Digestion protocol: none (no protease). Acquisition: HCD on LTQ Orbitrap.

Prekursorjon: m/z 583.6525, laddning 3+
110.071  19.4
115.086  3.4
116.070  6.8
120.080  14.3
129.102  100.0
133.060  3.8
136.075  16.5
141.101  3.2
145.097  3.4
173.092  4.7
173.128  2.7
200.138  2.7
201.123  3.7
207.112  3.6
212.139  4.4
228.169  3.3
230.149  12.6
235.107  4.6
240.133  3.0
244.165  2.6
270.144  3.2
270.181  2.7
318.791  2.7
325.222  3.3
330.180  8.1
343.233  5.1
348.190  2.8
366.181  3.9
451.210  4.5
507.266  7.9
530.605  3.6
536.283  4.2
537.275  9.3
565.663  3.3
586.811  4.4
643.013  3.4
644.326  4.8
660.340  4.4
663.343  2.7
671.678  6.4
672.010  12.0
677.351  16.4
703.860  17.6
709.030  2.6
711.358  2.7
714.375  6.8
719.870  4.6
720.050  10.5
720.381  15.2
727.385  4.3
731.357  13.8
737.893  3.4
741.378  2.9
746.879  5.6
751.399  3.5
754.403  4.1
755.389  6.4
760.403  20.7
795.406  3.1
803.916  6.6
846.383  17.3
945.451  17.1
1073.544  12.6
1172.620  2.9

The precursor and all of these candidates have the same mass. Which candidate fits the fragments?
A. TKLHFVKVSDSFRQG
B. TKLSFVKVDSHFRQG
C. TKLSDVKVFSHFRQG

Candidate B, TKLSFVKVDSHFRQG.

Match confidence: 99%
Explained peaks:
| m/z | ion |
|---|---|
| 507.266 | y4 |
| 644.326 | y5 |
| 731.357 | y6 |
| 366.181 | y6++ |
| 846.383 | y7 |
| 945.451 | y8 |
| 1073.544 | y9 |
| 537.275 | y9++ |
| 1172.620 | y10 |
| 586.811 | y10++ |
| 660.340 | y11++ |
| 703.860 | y12++ |
| 760.403 | y13++ |
| 230.149 | b2 |
| 343.233 | b3 |
| 751.399 | y13-H2O++ |
| 212.139 | b2-H2O |
| 325.222 | b3-H2O |
| 330.180 | LSF-H2O internal |
| 348.190 | LSF internal |
| 110.071 | imm H |
| 120.080 | imm F |